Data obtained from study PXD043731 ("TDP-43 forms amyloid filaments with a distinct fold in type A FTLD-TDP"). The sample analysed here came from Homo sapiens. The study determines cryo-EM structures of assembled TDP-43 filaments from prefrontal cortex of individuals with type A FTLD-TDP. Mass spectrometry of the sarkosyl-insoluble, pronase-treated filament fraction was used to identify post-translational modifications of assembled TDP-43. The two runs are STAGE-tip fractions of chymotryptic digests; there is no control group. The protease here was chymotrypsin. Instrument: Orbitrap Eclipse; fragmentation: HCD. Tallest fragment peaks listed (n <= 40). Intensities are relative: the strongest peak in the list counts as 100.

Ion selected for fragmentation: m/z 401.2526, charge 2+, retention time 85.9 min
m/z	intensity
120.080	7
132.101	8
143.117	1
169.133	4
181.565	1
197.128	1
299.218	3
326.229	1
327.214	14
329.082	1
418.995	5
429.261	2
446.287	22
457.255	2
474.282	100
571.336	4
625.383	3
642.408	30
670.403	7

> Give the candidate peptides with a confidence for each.
1) RGIFPVL 98%

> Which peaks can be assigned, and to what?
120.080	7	F immonium
132.101	8	y1
143.117	1	unassigned
169.133	4	PV-CO internal
181.565	1	unassigned
197.128	1	PV internal
299.218	3	a3
326.229	1	unassigned
327.214	14	b3
329.082	1	unassigned
418.995	5	unassigned
429.261	2	unassigned
446.287	22	a4
457.255	2	b4-NH3
474.282	100	b4
571.336	4	b5
625.383	3	unassigned
642.408	30	a6
670.403	7	b6

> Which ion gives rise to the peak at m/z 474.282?
It is b4 at m/z 474.282: the first 4 residues (RGIF), charge 1+.

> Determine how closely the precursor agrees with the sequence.
The m/z should be 401.2527 in theory, so the error is -0.3 ppm.

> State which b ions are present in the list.
b3, b4, b5 and b6.